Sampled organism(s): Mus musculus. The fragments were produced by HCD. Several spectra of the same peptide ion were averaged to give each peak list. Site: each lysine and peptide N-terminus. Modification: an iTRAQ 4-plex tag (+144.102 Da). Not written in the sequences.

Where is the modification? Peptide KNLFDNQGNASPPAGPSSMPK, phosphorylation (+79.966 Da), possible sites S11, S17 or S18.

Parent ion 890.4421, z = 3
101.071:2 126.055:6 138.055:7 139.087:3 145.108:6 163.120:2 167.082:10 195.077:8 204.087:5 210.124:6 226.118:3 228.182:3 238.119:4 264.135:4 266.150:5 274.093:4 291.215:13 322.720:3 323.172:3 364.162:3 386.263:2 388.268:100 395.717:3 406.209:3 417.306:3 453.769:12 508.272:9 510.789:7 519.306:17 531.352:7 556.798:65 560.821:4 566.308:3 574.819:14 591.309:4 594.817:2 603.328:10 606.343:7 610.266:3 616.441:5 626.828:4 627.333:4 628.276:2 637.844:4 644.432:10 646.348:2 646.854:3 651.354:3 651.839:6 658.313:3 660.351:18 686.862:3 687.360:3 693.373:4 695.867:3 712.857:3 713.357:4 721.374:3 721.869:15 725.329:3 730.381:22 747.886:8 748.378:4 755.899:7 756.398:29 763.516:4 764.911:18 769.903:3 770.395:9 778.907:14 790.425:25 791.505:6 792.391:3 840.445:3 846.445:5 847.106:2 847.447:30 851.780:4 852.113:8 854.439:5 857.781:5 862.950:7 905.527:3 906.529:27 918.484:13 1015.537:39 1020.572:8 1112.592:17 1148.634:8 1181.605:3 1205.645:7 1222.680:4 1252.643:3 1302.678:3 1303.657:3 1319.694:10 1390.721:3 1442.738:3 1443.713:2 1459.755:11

Take y10(2+) at 556.798, y7 at 847.447 and y9 at 1015.537: this evidence fits S11 and not S17. A modification at S11 accounts for y10(2+) at 556.798, y7 at 847.447 and y9 at 1015.537, whereas one at S18 does not. It sits on S11: KNLFDNQGNAS[Phospho]PPAGPSSMPK.

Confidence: 0.99
Ions assigned: 101.07 (imm(Q)); 145.11 (cleaved tag); 226.12 (internal PAG); 266.15 (internal PPA); 291.22 (y1); 322.72 (b3(2+)); 323.17 (internal PPAG); 388.27 (y2); 395.72 (y6(2+)); 417.31 (b1); 453.77 (b5(2+)); 508.27 (y9(2+)); 510.79 (b6(2+)); 519.31 (y3); 531.35 (b2); 556.80 (y10(2+)); 566.31 (b7-NH3(2+)); 574.82 (b7(2+)); 591.31 (y11-H3PO4(2+)); 594.82 (b8-NH3(2+)); 603.33 (b8(2+)); 606.34 (y4); 616.44 (a3); 626.83 (y12-H3PO4(2+)); 627.33 (y12-H3PO4(2+) isotope); 644.43 (b3); 651.84 (b9-NH3(2+)); 660.35 (b9(2+)); 686.86 (b10-H2O(2+)); 687.36 (b10-NH3(2+)); 693.37 (y5); 695.87 (b10(2+)); 730.38 (b11-H3PO4(2+)); 763.52 (a4); 778.91 (b12-H3PO4(2+)); 790.43 (y6); 791.51 (b4); 847.45 (y7); 857.78 (precursor-H3PO4(3+)); 862.95 (b14-H3PO4(2+)); 906.53 (b5); 918.48 (y8); 1015.54 (y9); 1020.57 (b6); 1112.59 (y10); 1148.63 (b7); 1181.61 (y11-H3PO4); 1205.65 (b8); 1252.64 (y12-H3PO4); 1302.68 (b9-NH3); 1319.69 (b9); 1390.72 (b10); 1459.76 (b11-H3PO4)